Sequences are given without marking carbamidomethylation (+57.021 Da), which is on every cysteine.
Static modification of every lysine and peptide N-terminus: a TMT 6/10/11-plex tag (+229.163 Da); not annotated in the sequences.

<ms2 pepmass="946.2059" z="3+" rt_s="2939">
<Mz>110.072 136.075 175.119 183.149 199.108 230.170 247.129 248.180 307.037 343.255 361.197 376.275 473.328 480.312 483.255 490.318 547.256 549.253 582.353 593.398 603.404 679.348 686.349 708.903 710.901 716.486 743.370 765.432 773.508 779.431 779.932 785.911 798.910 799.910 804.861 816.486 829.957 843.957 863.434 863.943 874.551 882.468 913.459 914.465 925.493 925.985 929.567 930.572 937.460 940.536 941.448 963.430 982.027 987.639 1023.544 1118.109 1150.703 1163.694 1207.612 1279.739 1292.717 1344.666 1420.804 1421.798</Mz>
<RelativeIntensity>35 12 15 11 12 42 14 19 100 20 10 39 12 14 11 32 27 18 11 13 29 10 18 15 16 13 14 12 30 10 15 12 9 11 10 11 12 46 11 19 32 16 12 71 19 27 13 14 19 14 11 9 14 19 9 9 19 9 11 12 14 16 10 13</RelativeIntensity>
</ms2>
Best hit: LHIGIATIDEQHEYLTGLINK (99%)
Mods: only the fixed ones | Chemical formula: C123[13C]8H212N30[15N]2O37 | Error: +2.1 ppm | Cleavages seen: 14 of 20 | Protein's organism: Oceanidesulfovibrio marinus | Residues the ladder does not order: G4-D9, E10-Q11
Fragment matches:
| m/z | ion |
|---|---|
| 110.072 | imm(H) |
| 136.075 | imm(Y) |
| 230.170 | intact tag |
| 343.255 | b1 |
| 376.275 | y1 |
| 480.312 | b2 |
| 490.318 | y2 |
| 582.353 | b9^2 |
| 593.398 | b3 |
| 603.404 | y3 |
| 708.903 | y10^2 |
| 710.901 | b11^2 |
| 716.486 | y4 |
| 773.508 | y5 |
| 779.431 | b12^2 |
| 779.932 | b12^2 13C |
| 843.957 | b13^2 |
| 874.551 | y6 |
| 925.493 | b14^2 |
| 940.536 | precursor-NH3^3 |
| 982.027 | b15^2 |
| 987.639 | y7 |
| 1023.544 | b16-H2O^2 |
| 1150.703 | y8 |
| 1163.694 | b9 |
| 1279.739 | y9 |
| 1420.804 | b11 |
| 1421.798 | b11 13C |

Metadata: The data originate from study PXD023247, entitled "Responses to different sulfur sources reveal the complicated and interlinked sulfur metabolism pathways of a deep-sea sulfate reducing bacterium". The sample under study is from Oceanidesulfovibrio marinus. Recorded for this sample: run type: fraction series; strain: CS1; material: cells. The digesting enzyme was trypsin. Run on Q Exactive Plus, fragmented with HCD.